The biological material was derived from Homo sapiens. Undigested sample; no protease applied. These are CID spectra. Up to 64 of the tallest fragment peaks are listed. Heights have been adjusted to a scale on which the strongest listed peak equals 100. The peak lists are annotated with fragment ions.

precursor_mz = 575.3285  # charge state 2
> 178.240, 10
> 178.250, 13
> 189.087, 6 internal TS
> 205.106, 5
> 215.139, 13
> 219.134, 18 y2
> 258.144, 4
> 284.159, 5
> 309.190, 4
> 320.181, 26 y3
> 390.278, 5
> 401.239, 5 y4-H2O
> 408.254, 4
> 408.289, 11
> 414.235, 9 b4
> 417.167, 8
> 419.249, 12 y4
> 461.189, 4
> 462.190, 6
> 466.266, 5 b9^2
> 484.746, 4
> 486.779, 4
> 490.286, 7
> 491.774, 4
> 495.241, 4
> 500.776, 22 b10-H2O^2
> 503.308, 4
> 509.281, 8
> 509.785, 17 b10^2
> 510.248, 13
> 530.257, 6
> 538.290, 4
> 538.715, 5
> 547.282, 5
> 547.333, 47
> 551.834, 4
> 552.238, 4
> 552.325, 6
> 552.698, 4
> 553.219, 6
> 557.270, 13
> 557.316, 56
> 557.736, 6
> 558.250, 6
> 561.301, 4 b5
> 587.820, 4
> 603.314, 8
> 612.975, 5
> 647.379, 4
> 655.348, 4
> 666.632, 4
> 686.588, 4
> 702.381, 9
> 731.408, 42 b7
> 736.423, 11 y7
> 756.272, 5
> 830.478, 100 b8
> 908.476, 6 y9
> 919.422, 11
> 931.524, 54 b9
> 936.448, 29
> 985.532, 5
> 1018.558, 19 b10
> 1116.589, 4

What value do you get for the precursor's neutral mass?
1148.642 Da, calculated as (m/z − 1.00728) × 2.

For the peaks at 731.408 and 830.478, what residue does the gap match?
The gap is 99.070, which matches valine (V), residue mass 99.068.

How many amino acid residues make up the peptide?
It has 11 residues.

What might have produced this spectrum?
KIGDFGLVTSL
Reliability: 0.99
Other candidates: -